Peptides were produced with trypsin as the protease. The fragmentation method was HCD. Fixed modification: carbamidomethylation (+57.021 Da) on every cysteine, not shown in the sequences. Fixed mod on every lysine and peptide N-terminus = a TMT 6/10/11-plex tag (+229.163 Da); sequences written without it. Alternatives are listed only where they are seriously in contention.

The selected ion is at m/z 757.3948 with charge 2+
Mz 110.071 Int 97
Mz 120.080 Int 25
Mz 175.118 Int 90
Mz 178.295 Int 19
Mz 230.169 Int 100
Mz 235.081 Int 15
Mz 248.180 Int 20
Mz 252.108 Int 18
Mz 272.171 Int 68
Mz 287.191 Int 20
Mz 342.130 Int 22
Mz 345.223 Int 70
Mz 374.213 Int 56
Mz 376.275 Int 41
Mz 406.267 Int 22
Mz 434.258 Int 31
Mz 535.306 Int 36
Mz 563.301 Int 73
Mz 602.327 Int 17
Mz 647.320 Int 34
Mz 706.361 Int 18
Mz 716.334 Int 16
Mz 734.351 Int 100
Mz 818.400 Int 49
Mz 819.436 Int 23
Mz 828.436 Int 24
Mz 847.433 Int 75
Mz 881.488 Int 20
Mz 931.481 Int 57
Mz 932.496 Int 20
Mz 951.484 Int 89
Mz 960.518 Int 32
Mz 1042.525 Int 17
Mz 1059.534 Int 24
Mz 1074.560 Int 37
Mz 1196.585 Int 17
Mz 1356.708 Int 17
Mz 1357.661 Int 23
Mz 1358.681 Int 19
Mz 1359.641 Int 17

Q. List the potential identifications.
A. GFEPPAPEDLGR
Certainty: confident

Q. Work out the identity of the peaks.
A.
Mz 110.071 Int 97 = ?
Mz 120.080 Int 25 = immonium F
Mz 175.118 Int 90 = y1
Mz 178.295 Int 19 = ?
Mz 230.169 Int 100 = cleaved tag
Mz 235.081 Int 15 = ?
Mz 248.180 Int 20 = ?
Mz 252.108 Int 18 = ?
Mz 272.171 Int 68 = ?
Mz 287.191 Int 20 = b1
Mz 342.130 Int 22 = internal-PED
Mz 345.223 Int 70 = y3
Mz 374.213 Int 56 = ?
Mz 376.275 Int 41 = ?
Mz 406.267 Int 22 = a2
Mz 434.258 Int 31 = b2
Mz 535.306 Int 36 = a3
Mz 563.301 Int 73 = b3
Mz 602.327 Int 17 = ?
Mz 647.320 Int 34 = ?
Mz 706.361 Int 18 = ?
Mz 716.334 Int 16 = ?
Mz 734.351 Int 100 = ?
Mz 818.400 Int 49 = ?
Mz 819.436 Int 23 = ?
Mz 828.436 Int 24 = b6
Mz 847.433 Int 75 = ?
Mz 881.488 Int 20 = ?
Mz 931.481 Int 57 = ?
Mz 932.496 Int 20 = ?
Mz 951.484 Int 89 = y9
Mz 960.518 Int 32 = ?
Mz 1042.525 Int 17 = ?
Mz 1059.534 Int 24 = ?
Mz 1074.560 Int 37 = ?
Mz 1196.585 Int 17 = ?
Mz 1356.708 Int 17 = ?
Mz 1357.661 Int 23 = ?
Mz 1358.681 Int 19 = ?
Mz 1359.641 Int 17 = ?
Likely also present: ESSNSLLNHQLSEIDQAR [z=3] - y3 374.213, y5 602.327, b4 647.320, b5 734.351, y7 818.400, b6 847.433, y8 931.481, b7 960.518, y9 1059.534, b8 1074.560